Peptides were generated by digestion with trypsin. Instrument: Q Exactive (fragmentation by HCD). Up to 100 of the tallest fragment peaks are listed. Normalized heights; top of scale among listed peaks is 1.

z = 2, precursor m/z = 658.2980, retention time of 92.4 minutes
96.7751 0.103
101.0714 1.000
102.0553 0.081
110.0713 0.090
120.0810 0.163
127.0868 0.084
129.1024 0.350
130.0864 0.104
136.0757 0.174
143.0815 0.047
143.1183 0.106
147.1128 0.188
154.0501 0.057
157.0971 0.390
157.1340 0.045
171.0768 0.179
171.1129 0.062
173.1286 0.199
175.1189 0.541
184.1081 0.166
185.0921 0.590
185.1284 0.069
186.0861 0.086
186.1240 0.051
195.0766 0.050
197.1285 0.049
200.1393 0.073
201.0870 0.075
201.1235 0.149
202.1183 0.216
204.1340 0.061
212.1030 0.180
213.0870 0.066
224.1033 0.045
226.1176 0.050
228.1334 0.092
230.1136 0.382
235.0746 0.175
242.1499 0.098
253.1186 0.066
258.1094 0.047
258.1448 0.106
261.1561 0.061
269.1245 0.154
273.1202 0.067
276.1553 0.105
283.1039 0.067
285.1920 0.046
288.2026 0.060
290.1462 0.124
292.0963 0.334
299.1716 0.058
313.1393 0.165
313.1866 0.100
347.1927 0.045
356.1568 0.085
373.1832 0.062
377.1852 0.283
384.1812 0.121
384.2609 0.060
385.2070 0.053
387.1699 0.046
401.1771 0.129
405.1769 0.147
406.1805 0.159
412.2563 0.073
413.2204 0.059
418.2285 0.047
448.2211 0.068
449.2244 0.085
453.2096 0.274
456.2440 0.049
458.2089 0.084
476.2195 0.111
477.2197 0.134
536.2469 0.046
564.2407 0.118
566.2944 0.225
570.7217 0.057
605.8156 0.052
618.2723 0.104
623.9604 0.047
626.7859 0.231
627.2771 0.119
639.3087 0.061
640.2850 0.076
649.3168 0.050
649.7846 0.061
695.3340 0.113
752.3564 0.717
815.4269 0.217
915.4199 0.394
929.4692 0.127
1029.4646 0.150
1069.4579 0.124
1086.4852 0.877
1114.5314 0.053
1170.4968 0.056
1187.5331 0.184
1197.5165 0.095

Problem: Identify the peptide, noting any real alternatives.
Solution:
#1 [Carbamidomethyl]-ATGNYGEIYDR: probable

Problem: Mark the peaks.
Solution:
| m/z | ion |
|---|---|
| 175.1189 | y1 |
| 290.1462 | y2 |
| 453.2096 | y3 |
| 566.2944 | y4 |
| 695.3340 | y5 |
| 752.3564 | y6 |
| 915.4199 | y7 |
| 458.2089 | y7^2 |
| 1029.4646 | y8 |
| 1086.4852 | y9 |
| 1187.5331 | y10 |
| 230.1136 | b2 |
| 401.1771 | b4 |
| 564.2407 | b5 |
| 273.1202 | y2-17 |
| 1069.4579 | y9-17 |
| 1170.4968 | y10-17 |
| 212.1030 | b2-18 |
| 269.1245 | b3-18 |
| 101.0714 | a1 |
| 202.1183 | a2 |
| 373.1832 | a4 |
| 536.2469 | a5 |
| 649.7846 | parent-17^2 |
| 102.0553 | immonium E |
| 136.0757 | immonium Y |

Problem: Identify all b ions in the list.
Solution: b2, b4 and b5.

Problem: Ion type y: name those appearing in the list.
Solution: y1, y2, y3, y4, y5, y6, y7, y8, y9 and y10.